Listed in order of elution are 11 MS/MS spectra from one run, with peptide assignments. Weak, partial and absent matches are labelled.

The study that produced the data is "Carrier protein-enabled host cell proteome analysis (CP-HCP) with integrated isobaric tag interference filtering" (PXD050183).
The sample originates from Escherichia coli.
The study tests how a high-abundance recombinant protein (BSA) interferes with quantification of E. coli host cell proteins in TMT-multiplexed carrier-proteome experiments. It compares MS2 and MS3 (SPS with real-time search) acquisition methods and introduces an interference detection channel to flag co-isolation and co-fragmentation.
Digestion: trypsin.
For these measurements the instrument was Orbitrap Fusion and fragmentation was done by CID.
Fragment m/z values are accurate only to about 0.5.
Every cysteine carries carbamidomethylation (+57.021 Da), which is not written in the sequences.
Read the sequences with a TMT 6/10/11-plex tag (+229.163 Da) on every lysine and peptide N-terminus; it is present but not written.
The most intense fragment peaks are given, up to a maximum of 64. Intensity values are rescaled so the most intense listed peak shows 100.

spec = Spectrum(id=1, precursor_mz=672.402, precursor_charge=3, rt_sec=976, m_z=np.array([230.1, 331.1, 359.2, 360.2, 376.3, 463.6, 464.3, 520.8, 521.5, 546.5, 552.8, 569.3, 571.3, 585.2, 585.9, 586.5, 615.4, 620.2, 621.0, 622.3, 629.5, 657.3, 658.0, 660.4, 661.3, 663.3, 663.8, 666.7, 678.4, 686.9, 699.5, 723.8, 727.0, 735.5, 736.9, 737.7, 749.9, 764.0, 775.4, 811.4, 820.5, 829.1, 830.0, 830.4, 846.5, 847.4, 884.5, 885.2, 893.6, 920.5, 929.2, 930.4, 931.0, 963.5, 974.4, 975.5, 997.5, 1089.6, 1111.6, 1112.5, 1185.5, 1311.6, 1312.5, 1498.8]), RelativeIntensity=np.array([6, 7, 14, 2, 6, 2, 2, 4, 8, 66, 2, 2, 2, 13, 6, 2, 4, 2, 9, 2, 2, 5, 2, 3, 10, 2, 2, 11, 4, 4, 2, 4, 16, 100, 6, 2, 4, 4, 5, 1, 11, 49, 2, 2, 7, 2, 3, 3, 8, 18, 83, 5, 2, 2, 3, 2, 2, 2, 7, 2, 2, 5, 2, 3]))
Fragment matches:
* 376.3 = y1
* 546.5 = y3
* 661.3 = y4
* 775.4 = y5
* 846.5 = y6
* 975.5 = y7
* 1089.6 = y8
* 723.8 = y9^2
* 829.1 = y11^2
* 359.2 = b1
* 569.3 = b3
* 585.2 = b6^2
* 621.0 = b7^2
* 678.4 = b8^2
* 735.5 = b9^2
* 764.0 = b10^2
* 820.5 = b11^2
* 666.7 = p-H2O^3
* 360.2 = b1 isotope
* 847.4 = y6 isotope
Assignment: EPIKNEANN[Deamidated]GLK
Certainty: 95%
Other possibilities: EPIKNEAN[Deamidated]NGLK (5%)
Theoretical neutral mass: 2014.1667 Da
Bonds covered: 10 of 11
Observed mass: 2014.184 Da

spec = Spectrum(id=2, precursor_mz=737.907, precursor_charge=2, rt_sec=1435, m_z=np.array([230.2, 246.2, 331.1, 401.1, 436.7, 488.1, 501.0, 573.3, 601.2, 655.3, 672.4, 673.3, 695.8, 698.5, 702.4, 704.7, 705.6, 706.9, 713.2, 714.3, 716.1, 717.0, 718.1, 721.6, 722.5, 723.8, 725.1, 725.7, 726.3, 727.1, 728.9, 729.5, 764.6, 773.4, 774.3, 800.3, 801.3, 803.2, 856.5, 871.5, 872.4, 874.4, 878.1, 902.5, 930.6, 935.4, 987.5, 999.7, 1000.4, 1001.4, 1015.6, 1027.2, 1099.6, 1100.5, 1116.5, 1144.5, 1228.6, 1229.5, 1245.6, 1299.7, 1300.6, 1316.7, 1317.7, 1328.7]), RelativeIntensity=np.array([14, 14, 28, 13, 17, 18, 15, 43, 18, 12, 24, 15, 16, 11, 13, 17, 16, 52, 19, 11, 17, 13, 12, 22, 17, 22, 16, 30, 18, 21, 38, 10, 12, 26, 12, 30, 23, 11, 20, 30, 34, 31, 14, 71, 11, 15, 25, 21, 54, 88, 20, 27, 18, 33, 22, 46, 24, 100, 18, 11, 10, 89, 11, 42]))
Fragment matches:
* 573.3 = y5
* 874.4 = y8
* 987.5 = y9
* 1116.5 = y10
* 488.1 = b2
* 601.2 = b3
* 902.5 = b6
* 1015.6 = b7
* 1144.5 = b8
* 331.1 = y3 or a1
* 702.4 = b4 or y6
* 773.4 = y7 or b5
* 728.9 = p-H2O^2
Assignment: EEITAEIEVGR
Certainty: 99%
Theoretical neutral mass: 1473.7878 Da
Bonds covered: 6 of 10
Observed mass: 1473.799 Da
Cleavage: one end was not made by the enzyme

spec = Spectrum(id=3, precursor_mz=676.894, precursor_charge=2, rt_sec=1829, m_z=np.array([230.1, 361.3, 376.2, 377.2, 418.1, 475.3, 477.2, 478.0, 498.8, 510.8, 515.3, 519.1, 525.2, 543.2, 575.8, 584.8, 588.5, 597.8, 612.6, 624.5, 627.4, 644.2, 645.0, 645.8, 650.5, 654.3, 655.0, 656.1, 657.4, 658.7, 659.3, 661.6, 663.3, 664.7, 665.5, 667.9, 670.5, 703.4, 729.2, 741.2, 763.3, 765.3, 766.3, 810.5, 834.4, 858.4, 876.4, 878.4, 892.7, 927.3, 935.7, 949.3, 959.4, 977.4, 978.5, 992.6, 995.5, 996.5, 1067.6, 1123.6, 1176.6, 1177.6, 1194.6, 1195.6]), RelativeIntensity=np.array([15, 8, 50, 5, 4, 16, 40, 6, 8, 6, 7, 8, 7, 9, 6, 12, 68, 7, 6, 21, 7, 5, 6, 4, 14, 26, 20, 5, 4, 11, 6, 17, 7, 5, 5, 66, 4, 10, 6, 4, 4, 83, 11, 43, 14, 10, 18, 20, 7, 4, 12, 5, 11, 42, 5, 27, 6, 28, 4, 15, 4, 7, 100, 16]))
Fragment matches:
* 376.2 = y1
* 475.3 = y2
* 588.5 = y3
* 703.4 = y4
* 834.4 = y5
* 935.7 = y6
* 992.6 = y7
* 361.3 = b1
* 519.1 = b3
* 765.3 = b5
* 878.4 = b6
* 977.4 = b7
* 959.4 = b7-H2O
* 667.9 = p-H2O^2
* 377.2 = y1 isotope
* 766.3 = b5 isotope
* 978.5 = b7 isotope
Assignment: MGTMDIVK
Certainty: 99%
Theoretical neutral mass: 1351.7609 Da
Bonds covered: 7 of 7
Observed mass: 1351.773 Da
Cleavage: one end was not made by the enzyme

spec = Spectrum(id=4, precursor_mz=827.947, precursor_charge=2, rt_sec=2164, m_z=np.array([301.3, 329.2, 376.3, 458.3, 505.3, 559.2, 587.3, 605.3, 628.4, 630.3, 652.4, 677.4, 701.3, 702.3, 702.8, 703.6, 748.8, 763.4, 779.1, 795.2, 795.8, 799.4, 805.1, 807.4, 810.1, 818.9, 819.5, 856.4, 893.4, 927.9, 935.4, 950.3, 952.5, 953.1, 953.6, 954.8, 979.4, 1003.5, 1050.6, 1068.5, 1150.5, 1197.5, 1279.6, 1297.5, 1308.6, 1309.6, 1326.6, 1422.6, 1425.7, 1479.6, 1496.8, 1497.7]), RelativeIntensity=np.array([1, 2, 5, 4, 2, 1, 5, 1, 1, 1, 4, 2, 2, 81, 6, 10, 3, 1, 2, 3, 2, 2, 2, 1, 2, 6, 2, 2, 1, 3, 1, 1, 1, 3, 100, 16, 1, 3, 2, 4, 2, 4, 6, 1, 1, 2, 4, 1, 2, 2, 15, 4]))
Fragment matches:
* 376.3 = y1
* 505.3 = y2
* 652.4 = y3
* 953.6 = y6
* 1068.5 = y7
* 1197.5 = y8
* 1326.6 = y9
* 329.2 = b1
* 458.3 = b2
* 587.3 = b3
* 702.3 = b4
* 1003.5 = b7
* 1279.6 = b9
* 1050.6 = y7-H2O
* 1308.6 = y9-H2O
* 1309.6 = y9-NH3
* 301.3 = a1
* 818.9 = p-H2O^2
Assignment: VEEDPGFFEK
Certainty: 99%
Theoretical neutral mass: 1653.8656 Da
Bonds covered: 7 of 9
Observed mass: 1653.879 Da
Cleavage: one end was not made by the enzyme

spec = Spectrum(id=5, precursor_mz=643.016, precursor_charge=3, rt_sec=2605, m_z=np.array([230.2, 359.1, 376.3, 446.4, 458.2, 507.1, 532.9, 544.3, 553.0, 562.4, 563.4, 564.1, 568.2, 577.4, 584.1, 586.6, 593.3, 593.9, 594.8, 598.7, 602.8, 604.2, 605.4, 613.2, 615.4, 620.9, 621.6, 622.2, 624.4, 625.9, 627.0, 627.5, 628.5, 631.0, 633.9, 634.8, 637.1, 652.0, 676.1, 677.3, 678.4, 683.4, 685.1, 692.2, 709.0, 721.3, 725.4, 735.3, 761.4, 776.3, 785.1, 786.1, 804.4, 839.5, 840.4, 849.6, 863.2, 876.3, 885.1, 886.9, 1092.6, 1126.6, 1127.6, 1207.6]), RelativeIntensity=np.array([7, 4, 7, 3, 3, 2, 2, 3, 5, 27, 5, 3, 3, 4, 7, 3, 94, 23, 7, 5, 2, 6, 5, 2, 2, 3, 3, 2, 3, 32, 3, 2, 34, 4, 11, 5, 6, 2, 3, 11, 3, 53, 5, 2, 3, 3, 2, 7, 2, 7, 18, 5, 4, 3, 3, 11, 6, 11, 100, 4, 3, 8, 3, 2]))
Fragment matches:
* 376.3 = y1
* 562.4 = y2
* 677.3 = y3
* 885.1 = y5
* 685.1 = y10^2
* 735.3 = y11^2
* 785.1 = y12^2
* 359.1 = b1
* 458.2 = b2
* 761.4 = b5
* 625.9 = b10^2
* 683.4 = b11^2
* 544.3 = y2-H2O
* 563.4 = y2 isotope
* 678.4 = y3 isotope
Assignment: EVTTTPLAADDWK and a sodium ion in place of a proton (+21.982 Da), position not fixed by the fragments
Certainty: 90%
Observed mass: 1926.026 Da

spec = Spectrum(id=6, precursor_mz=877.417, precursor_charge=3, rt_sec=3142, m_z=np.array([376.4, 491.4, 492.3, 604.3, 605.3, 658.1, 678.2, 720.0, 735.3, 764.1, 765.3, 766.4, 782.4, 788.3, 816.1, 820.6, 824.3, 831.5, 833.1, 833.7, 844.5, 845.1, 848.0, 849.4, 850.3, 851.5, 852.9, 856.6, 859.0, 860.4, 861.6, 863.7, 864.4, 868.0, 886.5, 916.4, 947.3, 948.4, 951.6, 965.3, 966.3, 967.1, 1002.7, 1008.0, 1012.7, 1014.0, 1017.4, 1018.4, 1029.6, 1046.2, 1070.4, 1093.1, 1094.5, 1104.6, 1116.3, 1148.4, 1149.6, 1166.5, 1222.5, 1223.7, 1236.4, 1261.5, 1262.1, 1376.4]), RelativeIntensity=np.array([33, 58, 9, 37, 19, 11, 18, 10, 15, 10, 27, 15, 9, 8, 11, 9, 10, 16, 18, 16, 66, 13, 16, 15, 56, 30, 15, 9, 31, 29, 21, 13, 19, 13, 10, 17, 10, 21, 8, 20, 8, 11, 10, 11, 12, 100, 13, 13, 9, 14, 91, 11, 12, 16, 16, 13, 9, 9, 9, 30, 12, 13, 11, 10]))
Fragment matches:
* 376.4 = y1
* 491.4 = y2
* 604.3 = y3
* 735.3 = y4
* 850.3 = y5
* 965.3 = y6
* 1094.5 = y7
* 1223.7 = y8
* 764.1 = y11^2
* 678.2 = b4
* 765.3 = b5
* 1104.6 = b8
* 1014.0 = b16^2
* 1070.4 = b17^2
* 860.4 = b6-H2O
* 948.4 = b15^2 or y6-NH3
* 492.3 = y2 isotope
* 605.3 = y3 isotope
* 766.4 = b5 isotope
* 851.5 = y5 isotope
* 966.3 = y6 isotope
Assignment: EGFDSLPESSEQ[Deamidated]EDDMLDK
Certainty: 55%
Other possibilities: EGFDSLPESSEQEDDMLDK at M+1 (35%)
Observed mass: 2629.229 Da

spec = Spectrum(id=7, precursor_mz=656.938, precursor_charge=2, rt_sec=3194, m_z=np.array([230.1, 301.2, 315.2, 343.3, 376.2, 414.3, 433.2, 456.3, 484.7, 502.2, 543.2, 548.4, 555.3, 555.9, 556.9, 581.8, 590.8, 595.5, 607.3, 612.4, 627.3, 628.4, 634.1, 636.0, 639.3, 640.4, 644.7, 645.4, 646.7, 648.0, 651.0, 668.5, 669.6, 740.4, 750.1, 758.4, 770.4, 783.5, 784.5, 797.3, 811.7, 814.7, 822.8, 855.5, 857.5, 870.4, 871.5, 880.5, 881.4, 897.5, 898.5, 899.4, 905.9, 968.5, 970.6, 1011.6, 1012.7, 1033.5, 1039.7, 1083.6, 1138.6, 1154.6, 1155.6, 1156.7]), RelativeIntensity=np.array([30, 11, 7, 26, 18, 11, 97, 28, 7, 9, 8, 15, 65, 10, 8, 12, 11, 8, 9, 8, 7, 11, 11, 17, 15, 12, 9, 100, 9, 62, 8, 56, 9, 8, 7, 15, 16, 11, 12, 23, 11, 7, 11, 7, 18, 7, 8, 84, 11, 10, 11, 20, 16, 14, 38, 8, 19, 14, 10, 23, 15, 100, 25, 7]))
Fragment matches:
* 376.2 = y1
* 433.2 = y2
* 548.4 = y3
* 645.4 = y4
* 758.4 = y5
* 857.5 = y6
* 970.6 = y7
* 343.3 = b1
* 456.3 = b2
* 555.3 = b3
* 668.5 = b4
* 880.5 = b6
* 627.3 = y4-H2O
* 628.4 = y4-NH3
* 315.2 = a1
* 648.0 = p-H2O^2
* 669.6 = b4 isotope
* 881.4 = b6 isotope
Assignment: IIVIPN[Deamidated]GK
Certainty: 99%
Theoretical neutral mass: 1311.8532 Da
Bonds covered: 7 of 7
Observed mass: 1311.861 Da

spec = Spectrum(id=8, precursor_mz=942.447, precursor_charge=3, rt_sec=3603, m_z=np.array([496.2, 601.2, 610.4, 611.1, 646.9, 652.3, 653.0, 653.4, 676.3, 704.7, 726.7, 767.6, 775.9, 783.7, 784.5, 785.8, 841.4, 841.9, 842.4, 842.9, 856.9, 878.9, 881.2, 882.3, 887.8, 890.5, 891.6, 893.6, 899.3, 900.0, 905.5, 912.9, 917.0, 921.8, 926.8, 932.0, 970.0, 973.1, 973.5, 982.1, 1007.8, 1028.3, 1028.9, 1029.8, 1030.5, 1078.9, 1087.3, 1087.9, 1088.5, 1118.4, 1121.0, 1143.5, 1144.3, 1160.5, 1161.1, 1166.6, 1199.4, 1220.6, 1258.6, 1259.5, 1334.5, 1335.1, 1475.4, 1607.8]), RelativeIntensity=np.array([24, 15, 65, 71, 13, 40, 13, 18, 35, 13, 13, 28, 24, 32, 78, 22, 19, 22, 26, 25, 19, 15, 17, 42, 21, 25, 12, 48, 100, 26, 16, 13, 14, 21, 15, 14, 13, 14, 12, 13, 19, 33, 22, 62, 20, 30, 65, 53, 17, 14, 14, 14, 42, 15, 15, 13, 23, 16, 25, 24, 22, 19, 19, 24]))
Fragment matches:
* 652.3 = y3
* 767.6 = y4
* 881.2 = y5
* 1028.3 = y6
* 1143.5 = y7
* 1258.6 = y8
* 611.1 = b8^2
* 676.3 = b9^2
* 784.5 = b11^2
* 841.9 = b12^2
* 899.3 = b13^2
* 973.1 = b14^2
* 1029.8 = b15^2
* 1087.3 = b16^2
* 1161.1 = b17^2
* 893.6 = b18^3
* 1088.5 = b7-NH3
* 890.5 = b13-H2O^2
* 1220.6 = b8 or y18^2
* 1259.5 = y8 isotope
Assignment: RAEQ[Deamidated]YLNDMTDDDFNDFKE
Certainty: 45%
Other possibilities: RAEQYLN[Deamidated]DMTDDDFNDFKE (40%)
Observed mass: 2824.319 Da

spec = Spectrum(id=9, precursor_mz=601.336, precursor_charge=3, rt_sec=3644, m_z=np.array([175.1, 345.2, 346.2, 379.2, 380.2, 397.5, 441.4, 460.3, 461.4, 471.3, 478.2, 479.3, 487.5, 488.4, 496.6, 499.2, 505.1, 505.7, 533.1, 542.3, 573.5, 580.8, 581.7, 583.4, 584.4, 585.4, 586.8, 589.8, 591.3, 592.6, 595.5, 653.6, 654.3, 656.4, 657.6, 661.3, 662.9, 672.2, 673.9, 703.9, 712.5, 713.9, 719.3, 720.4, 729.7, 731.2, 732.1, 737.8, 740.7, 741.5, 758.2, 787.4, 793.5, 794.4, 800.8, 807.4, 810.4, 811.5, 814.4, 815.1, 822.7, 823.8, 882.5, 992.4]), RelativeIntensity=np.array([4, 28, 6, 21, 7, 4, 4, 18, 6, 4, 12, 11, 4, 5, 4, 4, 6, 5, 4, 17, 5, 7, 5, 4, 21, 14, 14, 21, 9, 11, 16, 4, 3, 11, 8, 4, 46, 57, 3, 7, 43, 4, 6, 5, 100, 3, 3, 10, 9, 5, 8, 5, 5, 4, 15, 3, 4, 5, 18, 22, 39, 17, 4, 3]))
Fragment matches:
* 175.1 = y1
* 379.2 = y3
* 478.2 = y4
* 591.3 = y5
* 719.3 = y6
* 992.4 = y9
* 471.3 = b2
* 584.4 = b3
* 810.4 = b5
* 542.3 = b8^2
* 662.9 = b10^2
* 712.5 = b11^2
* 814.4 = b13^2
* 460.3 = y4-H2O
* 793.5 = b5-NH3
* 595.5 = p-H2O^3
* 380.2 = y3 isotope
* 794.4 = b5-NH3 isotope
Assignment: QILPEAN[Deamidated]SQIVGFR
Certainty: 45%
Other possibilities: QILPEANSQ[Deamidated]IVGFR (25%); Q[Deamidated]ILPEANSQIVGFR (10%)
Observed mass: 1800.986 Da

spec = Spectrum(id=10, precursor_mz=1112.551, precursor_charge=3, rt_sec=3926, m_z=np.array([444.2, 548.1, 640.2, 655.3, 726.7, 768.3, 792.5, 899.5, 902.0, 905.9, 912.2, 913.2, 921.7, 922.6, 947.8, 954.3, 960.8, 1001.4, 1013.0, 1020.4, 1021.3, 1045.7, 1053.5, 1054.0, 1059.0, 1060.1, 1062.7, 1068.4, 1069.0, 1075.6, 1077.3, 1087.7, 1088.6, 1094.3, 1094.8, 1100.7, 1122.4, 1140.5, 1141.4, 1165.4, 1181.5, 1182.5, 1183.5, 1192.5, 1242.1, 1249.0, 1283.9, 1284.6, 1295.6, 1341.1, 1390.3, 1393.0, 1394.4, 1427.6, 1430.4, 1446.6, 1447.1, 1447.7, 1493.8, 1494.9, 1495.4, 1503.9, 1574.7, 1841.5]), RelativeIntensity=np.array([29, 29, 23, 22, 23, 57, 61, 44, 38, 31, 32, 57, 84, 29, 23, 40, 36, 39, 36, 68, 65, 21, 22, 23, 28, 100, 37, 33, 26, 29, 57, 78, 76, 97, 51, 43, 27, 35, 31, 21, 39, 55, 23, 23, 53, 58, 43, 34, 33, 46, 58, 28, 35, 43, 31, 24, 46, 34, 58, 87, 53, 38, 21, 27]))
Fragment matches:
* 655.3 = y6
* 768.3 = y7
* 954.3 = y9
* 1053.5 = y10
* 1182.5 = y11
* 1295.6 = y12
* 1493.8 = y14
* 640.2 = b3
* 792.5 = b11^2
* 921.7 = b14^2
* 1077.3 = b17^2
* 1249.0 = b20^2
* 1284.6 = b21^2
* 1341.1 = b22^2
* 1447.1 = b24^2
* 1165.4 = y11-NH3
* 1069.0 = b17-NH3^2 or b17-H2O^2
* 1183.5 = y11 isotope
Assignment: SHWSEQQQNNDN[Deamidated]GSPTLEVDALVLNPGR
Certainty: 40%
Other possibilities: SHWSEQQQNNDNGSPTLEVDALVLNPGR at M+1 (20%); SHWSEQQQN[Deamidated]NDNGSPTLEVDALVLNPGR (5%)
Observed mass: 3334.631 Da

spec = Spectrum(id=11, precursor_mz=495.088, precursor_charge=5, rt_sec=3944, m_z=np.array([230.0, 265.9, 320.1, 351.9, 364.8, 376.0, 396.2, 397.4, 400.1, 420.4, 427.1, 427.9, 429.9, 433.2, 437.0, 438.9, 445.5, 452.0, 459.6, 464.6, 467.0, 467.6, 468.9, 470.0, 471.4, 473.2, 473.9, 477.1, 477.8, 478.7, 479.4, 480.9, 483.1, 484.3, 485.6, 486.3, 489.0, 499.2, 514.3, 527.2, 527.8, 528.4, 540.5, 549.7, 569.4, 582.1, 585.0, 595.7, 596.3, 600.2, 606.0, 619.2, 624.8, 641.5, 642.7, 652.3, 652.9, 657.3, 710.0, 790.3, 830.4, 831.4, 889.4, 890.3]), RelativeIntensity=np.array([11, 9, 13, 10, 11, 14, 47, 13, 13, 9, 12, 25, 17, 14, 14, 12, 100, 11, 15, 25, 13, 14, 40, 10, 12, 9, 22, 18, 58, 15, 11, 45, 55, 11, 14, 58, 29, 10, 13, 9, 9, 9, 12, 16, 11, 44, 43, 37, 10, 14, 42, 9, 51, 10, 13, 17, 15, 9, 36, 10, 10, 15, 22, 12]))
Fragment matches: none made
Assignment: not identified
Observed mass: 2470.404 Da